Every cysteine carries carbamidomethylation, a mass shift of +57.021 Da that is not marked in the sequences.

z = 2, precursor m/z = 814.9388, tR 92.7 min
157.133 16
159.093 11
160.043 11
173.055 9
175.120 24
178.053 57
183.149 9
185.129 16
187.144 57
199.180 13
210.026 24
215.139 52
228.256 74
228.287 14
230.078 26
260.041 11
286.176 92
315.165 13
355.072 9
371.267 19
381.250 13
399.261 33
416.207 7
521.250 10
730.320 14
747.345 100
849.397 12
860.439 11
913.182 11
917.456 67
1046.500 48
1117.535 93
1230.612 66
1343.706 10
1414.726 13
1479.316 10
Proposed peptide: TIAIIAEGIPENMTR (99%)
Modifications: none
Formula: C70H121N19O23S
Calculated mass: 1627.8603 Da
Explained intensity: 70%
Observed mass: 1627.863 Da
Order not shown by the fragments: T1-I2, P10-E11, N12-T14
Labelled peaks: 157.133 IA-28 internal, 175.120 y1, 185.129 IA internal, 187.144 a2, 215.139 b2, 286.176 b3, 371.267 a4, 381.250 b4-18, 399.261 b4, 521.250 y4, 730.320 y6-17, 747.345 y6, 860.439 y7, 917.456 y8, 1046.500 y9, 1117.535 y10, 1230.612 y11, 1343.706 y12, 1414.726 y13

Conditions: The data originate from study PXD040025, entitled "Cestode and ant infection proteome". The sample is from Temnothorax nylanderi. The digesting enzyme was trypsin. Acquisition details: instrument Q Exactive HF, fragmentation HCD.